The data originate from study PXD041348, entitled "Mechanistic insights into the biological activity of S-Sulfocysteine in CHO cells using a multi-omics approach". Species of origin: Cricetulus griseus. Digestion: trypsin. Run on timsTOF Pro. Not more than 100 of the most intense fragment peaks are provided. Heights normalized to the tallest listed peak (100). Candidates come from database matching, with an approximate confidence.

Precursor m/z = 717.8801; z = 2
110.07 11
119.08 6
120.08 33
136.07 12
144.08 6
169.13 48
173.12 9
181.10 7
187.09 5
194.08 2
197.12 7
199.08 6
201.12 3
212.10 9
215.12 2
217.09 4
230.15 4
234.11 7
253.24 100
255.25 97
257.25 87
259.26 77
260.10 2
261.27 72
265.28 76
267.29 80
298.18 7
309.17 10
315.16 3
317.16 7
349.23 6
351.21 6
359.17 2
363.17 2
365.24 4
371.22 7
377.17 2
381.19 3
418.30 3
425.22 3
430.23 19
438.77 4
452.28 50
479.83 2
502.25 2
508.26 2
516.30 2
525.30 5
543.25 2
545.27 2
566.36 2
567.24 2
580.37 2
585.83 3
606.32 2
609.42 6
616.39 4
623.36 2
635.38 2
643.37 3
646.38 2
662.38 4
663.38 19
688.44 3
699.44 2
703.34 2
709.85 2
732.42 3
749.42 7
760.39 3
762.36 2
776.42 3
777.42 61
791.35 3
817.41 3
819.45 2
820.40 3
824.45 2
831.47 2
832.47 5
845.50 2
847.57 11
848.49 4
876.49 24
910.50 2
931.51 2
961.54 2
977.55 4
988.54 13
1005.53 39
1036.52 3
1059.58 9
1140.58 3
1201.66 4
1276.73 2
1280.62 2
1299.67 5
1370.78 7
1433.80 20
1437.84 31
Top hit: [TMTpro]-FPNNVEPVTN
Conf.: very high, 98%
Calculated monoisotopic mass: 1433.7475 Da
Mass error: -1.3 ppm
Share of listed intensity explained: 21%
Neutral mass: 1433.746 Da
Peptide ends: one end was not made by the enzyme
Assignments: 777.42 is b4, 452.28 is b1, 1005.53 is b6, 120.08 is immonium F, 876.49 is b5, 430.23 is y4, 663.38 is b3, 234.11 is y2, 298.18 is PVT internal, 1201.66 is b8, 848.49 is a5, 315.16 is y3-H2O, 760.39 is b4-NH3, 635.38 is a3